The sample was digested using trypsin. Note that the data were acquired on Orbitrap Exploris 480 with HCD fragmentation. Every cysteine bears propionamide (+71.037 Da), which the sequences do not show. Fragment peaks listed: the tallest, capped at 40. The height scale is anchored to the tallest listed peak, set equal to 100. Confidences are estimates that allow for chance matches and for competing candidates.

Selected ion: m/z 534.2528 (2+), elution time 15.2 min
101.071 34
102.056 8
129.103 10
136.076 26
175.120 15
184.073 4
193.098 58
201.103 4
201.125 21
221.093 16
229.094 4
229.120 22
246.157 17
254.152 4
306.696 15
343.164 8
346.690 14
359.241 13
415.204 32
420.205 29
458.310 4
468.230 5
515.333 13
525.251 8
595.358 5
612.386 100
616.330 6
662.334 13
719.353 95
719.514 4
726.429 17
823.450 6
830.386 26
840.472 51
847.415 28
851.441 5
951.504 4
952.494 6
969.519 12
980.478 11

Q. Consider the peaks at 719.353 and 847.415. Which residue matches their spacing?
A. The observed gap, 128.062, agrees with the residue mass of glutamine (Q), 128.059.

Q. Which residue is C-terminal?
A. Arginine (R)

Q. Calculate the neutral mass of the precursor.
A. That works out to 1066.491 Da: (m/z − 1.00728) × 2.

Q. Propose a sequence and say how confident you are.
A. GYQGEICAR - 0.99

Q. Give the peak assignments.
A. 101.071 [imm Q] | 102.056 [imm E] | 136.076 [imm Y] | 175.120 [y1] | 193.098 [a2] | 221.093 [b2] | 246.157 [y2] | 415.204 [y7-H2O++] | 420.205 [y3] | 525.251 [parent-H2O++] | 662.334 [y5] | 719.353 [y6] | 830.386 [y7-NH3] | 847.415 [y7]

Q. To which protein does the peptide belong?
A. Fatty-acyl-CoA synthase (SAMN02745219_01463, A0A1M6FGX7, Desulfofundulus thermosubterraneus), residues 386 to 394.